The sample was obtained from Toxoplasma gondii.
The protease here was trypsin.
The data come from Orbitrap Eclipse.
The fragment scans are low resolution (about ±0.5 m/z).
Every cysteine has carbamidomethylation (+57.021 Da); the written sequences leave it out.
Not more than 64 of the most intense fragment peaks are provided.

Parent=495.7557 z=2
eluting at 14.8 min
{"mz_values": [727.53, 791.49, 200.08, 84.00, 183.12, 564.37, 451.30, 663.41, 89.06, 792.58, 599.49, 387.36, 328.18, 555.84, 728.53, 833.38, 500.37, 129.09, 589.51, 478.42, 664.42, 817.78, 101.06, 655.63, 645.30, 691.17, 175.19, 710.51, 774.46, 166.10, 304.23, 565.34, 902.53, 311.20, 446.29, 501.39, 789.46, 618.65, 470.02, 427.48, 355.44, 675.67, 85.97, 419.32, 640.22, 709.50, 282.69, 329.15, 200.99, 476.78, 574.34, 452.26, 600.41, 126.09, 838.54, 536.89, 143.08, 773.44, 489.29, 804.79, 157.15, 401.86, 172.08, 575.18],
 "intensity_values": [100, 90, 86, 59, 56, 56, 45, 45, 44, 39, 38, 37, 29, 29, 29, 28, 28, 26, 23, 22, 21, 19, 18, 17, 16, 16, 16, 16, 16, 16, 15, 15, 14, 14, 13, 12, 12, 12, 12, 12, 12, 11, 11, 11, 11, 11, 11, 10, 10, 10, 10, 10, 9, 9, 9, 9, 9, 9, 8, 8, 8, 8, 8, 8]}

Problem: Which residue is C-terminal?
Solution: R (arginine).

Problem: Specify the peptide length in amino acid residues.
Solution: 8 residues.

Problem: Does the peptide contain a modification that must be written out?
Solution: Affirmative: oxidation on M6.

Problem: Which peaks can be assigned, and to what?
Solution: 175.19 is y1, 304.23 is y2, 451.30 is y3, 564.37 is y4, 282.69 is y4²⁺, 663.41 is y5, 791.49 is y6, 200.08 is b2, 328.18 is b3, 157.15 is y1-H2O, 773.44 is y6-H2O, 774.46 is y6-NH3, 902.53 is y7-NH3, 183.12 is b2-NH3, 311.20 is b3-NH3, 172.08 is a2, 452.26 is y3 M+1, 565.34 is y4 M+1, 664.42 is y5 M+1, 792.58 is y6 M+1

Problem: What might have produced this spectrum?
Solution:
1. AQQVLM(ox)ER - 0.99

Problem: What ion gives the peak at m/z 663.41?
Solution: It is y5 at m/z 663.41: the last 5 residues (VLMER), charge 1+.

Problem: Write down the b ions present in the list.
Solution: b2 and b3.

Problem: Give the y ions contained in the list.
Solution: y1, y2, y3, y4, y5 and y6.